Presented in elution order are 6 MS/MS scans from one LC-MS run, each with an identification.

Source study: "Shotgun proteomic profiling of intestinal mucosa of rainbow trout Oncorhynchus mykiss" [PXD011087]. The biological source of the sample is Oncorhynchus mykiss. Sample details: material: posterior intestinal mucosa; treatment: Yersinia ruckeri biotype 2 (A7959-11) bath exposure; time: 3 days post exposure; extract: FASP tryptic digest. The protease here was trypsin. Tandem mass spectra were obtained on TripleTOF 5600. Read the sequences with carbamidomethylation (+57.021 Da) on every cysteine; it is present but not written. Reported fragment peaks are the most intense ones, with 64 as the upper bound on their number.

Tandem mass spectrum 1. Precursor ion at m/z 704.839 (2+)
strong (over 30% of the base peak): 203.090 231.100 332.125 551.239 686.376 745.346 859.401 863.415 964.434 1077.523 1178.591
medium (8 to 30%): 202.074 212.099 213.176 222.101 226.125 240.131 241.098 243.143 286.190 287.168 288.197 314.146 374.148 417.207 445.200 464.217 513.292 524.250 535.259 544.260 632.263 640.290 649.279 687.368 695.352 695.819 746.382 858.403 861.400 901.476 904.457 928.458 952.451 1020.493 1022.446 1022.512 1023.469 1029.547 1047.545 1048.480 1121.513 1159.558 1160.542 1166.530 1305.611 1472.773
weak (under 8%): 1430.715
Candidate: TETLTDVNAGMEK
Reliability: 0.90
Fragment assignments:
464.22,y4
535.26,y5
964.43,y9
1077.52,y10
1178.59,y11
231.10,b2
632.26,y6-NH3
1160.54,y11-H2O
695.82,precursor-H2O^2
374.15,internal-NAGM

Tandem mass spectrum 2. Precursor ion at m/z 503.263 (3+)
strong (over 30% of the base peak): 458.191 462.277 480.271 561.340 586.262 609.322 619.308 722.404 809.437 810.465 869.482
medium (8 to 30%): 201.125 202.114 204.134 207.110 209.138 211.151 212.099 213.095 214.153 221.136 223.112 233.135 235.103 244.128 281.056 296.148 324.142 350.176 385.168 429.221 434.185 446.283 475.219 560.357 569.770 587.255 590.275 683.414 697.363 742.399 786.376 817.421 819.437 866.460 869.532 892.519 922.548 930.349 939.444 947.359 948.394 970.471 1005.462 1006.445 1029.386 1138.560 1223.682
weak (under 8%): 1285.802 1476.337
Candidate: DRGEQLSLEYGIK
Reliability: 0.90
Fragment assignments:
609.32,y5
722.40,y6
809.44,y7
458.19,b4
586.26,b5
350.18,b6^2
786.38,b7

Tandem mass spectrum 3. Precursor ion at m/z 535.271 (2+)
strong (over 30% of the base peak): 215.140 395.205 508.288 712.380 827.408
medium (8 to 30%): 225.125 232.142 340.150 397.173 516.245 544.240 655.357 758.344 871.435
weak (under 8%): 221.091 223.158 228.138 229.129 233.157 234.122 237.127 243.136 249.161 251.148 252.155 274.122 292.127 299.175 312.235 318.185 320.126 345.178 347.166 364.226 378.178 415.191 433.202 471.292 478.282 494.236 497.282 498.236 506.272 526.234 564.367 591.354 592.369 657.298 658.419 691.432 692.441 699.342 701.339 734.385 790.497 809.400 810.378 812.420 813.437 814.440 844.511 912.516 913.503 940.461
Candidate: EIDGFIYGR
Reliability: 0.99
Fragment assignments:
232.14,y2
395.21,y3
508.29,y4
655.36,y5
712.38,y6
827.41,y7
243.14,b2
415.19,b4
378.18,y3-NH3
809.40,y7-H2O
810.38,y7-NH3
225.13,b2-H2O
340.15,b3-H2O
397.17,b4-H2O
544.24,b5-H2O
215.14,a2
221.09,internal-YG
318.19,internal-GFI
320.13,internal-DGF

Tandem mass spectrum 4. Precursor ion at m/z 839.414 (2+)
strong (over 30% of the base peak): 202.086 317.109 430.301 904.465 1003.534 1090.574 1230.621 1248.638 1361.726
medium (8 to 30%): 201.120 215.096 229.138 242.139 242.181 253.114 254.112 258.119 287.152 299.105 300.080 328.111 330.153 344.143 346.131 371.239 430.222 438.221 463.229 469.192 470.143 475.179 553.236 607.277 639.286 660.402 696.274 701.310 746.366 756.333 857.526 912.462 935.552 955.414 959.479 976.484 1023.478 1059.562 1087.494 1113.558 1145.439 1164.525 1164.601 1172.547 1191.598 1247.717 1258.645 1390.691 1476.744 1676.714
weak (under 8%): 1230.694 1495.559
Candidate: NSDLGTSVDETEGLIK
Reliability: 0.99
Fragment assignments:
430.30,y4
660.40,y6
904.47,y8
1003.53,y9
1090.57,y10
1191.60,y11
1248.64,y12
1361.73,y13
1476.74,y14
202.09,b2
317.11,b3
1230.62,y12-H2O
300.08,b3-NH3

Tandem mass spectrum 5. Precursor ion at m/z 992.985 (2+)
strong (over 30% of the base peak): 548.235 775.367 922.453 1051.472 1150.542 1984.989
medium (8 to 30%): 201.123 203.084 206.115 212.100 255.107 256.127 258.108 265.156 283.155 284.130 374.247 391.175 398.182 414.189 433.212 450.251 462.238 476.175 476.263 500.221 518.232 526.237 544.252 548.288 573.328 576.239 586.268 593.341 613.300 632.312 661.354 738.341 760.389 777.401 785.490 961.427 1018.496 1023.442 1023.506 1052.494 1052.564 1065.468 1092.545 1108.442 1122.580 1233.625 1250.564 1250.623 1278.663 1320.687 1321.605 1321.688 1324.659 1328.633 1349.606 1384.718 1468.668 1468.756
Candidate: RFEDLNFEVQAFDNLK
Reliability: 0.90
Fragment assignments:
1324.66,y11
433.21,b3
548.24,b4
775.37,b6
922.45,b7
1051.47,b8
526.24,b8^2
1150.54,b9

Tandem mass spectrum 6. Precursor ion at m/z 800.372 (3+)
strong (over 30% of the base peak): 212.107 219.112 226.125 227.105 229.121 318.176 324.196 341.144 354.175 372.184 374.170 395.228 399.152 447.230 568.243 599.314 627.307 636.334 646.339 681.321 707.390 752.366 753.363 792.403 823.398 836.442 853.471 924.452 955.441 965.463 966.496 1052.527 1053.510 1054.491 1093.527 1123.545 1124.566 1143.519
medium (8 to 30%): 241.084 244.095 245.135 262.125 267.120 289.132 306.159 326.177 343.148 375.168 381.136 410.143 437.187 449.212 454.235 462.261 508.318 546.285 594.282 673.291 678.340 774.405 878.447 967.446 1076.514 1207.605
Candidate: AFVEVNEEGTEAAGATAAIMMMR
Reliability: 0.99
Fragment assignments:
306.16,y2
568.24,y4
681.32,y5
752.37,y6
823.40,y7
924.45,y8
1123.55,y11
219.11,b2
318.18,b3
447.23,b4
546.29,b5
289.13,y2-NH3